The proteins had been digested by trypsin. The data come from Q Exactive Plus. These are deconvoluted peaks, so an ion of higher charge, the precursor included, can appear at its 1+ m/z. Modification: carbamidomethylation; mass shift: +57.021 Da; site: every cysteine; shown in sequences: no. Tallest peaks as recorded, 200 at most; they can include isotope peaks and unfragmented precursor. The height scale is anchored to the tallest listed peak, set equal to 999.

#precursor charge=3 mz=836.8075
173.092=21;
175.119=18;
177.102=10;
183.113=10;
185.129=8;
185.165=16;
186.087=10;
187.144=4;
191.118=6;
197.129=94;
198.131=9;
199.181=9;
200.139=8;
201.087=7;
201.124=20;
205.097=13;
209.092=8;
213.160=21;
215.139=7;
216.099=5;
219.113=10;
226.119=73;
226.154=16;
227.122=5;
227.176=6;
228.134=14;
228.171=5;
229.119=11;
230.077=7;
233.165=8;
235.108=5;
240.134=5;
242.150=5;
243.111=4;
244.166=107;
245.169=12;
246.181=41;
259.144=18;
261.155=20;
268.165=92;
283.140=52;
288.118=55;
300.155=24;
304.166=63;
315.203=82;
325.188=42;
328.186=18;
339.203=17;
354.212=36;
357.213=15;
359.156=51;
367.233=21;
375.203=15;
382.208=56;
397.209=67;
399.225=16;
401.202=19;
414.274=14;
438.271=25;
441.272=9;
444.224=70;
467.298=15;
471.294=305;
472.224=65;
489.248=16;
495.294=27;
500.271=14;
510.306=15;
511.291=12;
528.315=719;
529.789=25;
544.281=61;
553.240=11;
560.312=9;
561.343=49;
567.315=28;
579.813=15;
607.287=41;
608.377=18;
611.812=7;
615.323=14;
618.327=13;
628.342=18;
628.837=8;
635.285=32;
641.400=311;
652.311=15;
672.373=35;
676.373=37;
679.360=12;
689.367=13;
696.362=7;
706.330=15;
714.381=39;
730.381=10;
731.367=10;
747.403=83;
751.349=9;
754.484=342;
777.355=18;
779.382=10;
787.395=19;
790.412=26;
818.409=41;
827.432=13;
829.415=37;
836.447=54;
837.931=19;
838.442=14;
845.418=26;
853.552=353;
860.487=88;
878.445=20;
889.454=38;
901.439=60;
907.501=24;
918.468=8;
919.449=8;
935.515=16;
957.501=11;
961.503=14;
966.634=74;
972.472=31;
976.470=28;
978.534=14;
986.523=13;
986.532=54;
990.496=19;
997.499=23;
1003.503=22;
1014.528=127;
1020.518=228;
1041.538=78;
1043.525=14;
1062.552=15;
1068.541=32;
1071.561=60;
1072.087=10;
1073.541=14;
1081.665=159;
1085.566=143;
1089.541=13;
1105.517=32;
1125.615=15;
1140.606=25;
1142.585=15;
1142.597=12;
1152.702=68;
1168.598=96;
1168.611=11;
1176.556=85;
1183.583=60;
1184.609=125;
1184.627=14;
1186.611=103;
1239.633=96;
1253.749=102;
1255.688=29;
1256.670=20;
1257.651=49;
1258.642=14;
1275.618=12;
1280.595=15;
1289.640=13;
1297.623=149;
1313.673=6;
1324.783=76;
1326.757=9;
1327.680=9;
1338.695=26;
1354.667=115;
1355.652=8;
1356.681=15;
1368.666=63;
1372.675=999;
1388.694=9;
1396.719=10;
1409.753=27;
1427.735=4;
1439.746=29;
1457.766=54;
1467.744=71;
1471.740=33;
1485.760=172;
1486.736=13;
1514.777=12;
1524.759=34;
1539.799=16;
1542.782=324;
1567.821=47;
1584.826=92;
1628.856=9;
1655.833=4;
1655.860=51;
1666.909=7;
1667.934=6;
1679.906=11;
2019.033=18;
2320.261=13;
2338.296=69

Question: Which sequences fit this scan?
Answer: AVPVAEFKDNIATADIVLLGPQVK 99%

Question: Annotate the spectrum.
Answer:
y2 246.18
y4 471.29
y5 528.32
y6 641.40
y7 754.48
y8 853.55
y9 966.63
y10 1081.67
y11 1152.70
y12 1253.75
y13 1324.78
y22 2338.30
b3 268.17
b4 367.23
b5 438.27
b6 567.32
b7 714.38
b9 957.50
b11 1184.63
b12 2+ 628.34
b15 1542.78
b16 1655.86
y2-H2O 228.17
y3-NH3 357.21
y5-NH3 511.29
b13-H2O 1338.70
b14-H2O 1409.75
b15-H2O 1524.76
a15 1514.78
AT internal 173.09
IA internal 185.13
IV-CO internal 185.17
VP internal 197.13
LL-CO internal 199.18
NI-CO internal 200.14
AE internal 201.09
DI-CO internal 201.12
IV internal 213.16
PQ internal 226.12
LL internal 227.18
NI internal 228.13
DI internal 229.12
DN internal 230.08
GPQ internal 283.14
TAD internal 288.12
VAE internal 300.16
PQV internal 325.19
DIV internal 328.19
ATAD internal 359.16
GPQV internal 382.21
PVAE internal 397.21
ADIV internal 399.23
TADI internal 401.20
DIVL internal 441.27
PVAEF internal 544.28
PVAEFK internal 672.37
VP internal isotope 198.13
PQ internal isotope 227.12

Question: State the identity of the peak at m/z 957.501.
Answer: m/z 957.501 represents b9, namely the first 9 residues (AVPVAEFKD), charge 1+.

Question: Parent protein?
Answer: PTS sugar transporter subunit IIB (DA103_01280, A0A145QSG6), residues 36 to 59 (other genes whose proteins hold it: 2).

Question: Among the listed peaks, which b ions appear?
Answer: b3, b4, b5, b6, b7, b9, b11, b12, b15 and b16.